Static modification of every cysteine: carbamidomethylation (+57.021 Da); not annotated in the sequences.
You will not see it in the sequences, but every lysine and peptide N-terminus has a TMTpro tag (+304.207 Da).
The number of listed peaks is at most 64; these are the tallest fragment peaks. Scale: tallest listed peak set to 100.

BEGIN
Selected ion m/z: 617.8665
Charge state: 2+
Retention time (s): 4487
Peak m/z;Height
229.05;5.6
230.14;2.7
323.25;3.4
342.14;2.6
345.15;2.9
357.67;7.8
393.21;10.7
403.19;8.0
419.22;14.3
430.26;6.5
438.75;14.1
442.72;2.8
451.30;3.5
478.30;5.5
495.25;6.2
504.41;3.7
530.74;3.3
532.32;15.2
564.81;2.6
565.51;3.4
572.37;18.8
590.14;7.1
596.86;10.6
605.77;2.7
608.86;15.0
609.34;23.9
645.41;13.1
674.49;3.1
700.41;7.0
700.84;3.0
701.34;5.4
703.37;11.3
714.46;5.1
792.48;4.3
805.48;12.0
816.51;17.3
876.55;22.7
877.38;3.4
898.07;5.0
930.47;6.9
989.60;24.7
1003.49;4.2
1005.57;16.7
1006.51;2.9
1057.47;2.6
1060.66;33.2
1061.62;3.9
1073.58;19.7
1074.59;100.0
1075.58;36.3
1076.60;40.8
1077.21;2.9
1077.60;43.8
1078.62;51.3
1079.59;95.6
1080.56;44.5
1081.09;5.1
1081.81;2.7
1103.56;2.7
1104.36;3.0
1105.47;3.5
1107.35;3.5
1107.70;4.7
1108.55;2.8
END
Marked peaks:
342.14: y(3)-NH3
419.22: b(1)
430.26: y(4)
504.41: a(2)
532.32: b(2)
608.86: parent-H2O++
645.41: b(3)
703.37: y(6)
805.48: b(4)
816.51: y(7)
876.55: b(5)
877.38: b(5) 13C
989.60: b(6)
1060.66: b(7)
1061.62: b(7) 13C
Top candidate: NIICALAR - confident, 99%
Mods: only the fixed ones
Elemental formula: C47[13C]7H96N14[15N]2O14S
Error: -0.3 ppm
Explained intensity: 23%
Precursor neutral mass: 1233.718 Da
Stretches of unproven order: none

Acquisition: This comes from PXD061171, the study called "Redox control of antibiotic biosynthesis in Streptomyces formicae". Organism of origin: Streptomyces formicae. Sample conditions: material: whole-cell biomass; medium: SFM agar; time: 5 days growth. Peptides were generated by digestion with trypsin. Mass spectrometer Orbitrap Eclipse, fragmentation CID. Fragment masses are of low resolution, good to about 0.5 m/z.